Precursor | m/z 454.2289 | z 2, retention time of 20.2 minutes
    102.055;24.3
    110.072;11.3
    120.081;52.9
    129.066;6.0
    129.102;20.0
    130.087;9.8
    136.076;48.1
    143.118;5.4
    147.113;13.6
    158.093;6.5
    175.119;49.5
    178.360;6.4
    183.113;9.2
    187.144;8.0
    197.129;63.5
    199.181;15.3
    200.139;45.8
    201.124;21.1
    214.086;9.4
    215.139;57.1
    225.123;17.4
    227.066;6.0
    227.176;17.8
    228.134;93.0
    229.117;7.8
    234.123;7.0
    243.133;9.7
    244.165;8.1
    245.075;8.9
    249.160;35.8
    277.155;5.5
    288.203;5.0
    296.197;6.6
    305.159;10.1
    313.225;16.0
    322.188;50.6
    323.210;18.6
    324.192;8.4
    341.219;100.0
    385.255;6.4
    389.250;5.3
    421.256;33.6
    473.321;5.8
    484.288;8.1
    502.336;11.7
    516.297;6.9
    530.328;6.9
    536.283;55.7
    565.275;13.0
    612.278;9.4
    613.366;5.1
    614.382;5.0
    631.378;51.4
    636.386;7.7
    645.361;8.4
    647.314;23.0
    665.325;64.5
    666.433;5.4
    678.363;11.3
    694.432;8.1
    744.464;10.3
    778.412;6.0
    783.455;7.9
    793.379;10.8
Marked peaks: 175.119: y1 +R; 322.188: y2 +F; 421.256: y3 +V; 536.283: y4 +D; 665.325: y5 +E; 778.412: y6 +L; 243.133: b2 +EL; 158.093: y1-NH3; 305.159: y2-NH3; 647.314: y5-H2O; 225.123: b2-H2O; 102.055: a1; 215.139: a2; 120.081: immonium F
Matches:
1. ELEDVFR: high
Chemical formula: C40H62N10O14
Monoisotopic mass: 906.4447 Da
Precursor mass error: -1.6 ppm
Explained intensity: 35%
Bond coverage: 6 of 6
Taxon: Vibrio cholerae
Precursor neutral mass: 906.443 Da
Order not fixed by the main ion series: none

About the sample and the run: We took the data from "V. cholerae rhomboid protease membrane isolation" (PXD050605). Source organism: Vibrio cholerae O1 biovar El Tor str. N16961. Recorded for this sample: strain: N16961; material: membrane fraction; fraction: gel band 10. Peptides were produced with trypsin as the protease. These spectra were measured on Orbitrap Fusion Lumos.